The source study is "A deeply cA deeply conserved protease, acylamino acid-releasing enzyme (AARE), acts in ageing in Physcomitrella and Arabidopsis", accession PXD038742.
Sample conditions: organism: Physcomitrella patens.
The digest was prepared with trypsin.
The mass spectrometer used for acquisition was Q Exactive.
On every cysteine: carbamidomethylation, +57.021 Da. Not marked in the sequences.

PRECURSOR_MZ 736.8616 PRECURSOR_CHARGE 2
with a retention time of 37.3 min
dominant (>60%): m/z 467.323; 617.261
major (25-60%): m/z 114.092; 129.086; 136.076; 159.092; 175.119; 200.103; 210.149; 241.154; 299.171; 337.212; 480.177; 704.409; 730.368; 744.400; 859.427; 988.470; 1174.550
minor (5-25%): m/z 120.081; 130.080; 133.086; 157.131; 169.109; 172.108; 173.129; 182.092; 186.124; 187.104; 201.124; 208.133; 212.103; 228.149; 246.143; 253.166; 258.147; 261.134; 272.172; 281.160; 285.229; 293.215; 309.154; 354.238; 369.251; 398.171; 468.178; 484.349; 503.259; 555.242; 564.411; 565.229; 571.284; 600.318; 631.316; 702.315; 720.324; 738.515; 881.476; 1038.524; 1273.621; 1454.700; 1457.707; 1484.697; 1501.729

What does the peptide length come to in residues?
A total of 12 residues.

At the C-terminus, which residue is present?
Arginine, written R.

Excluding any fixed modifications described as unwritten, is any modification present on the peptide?
The answer is no.

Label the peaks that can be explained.
175.119 -> y1 +R, 503.259 -> y4 +EQA, 631.316 -> y5 +Q, 744.400 -> y6 +L, 859.427 -> y7 +D, 988.470 -> y8 +E, 1174.550 -> y9 +W, 1273.621 -> y10 +V, 200.103 -> b2 +QA, 299.171 -> b3 +V, 182.092 -> b2-H2O, 281.160 -> b3-H2O, 172.108 -> a2, 159.092 -> imm W

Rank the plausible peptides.
QAVWEDLQEQAR, 99%

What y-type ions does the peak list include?
y1, y4, y5, y6, y7, y8, y9 and y10.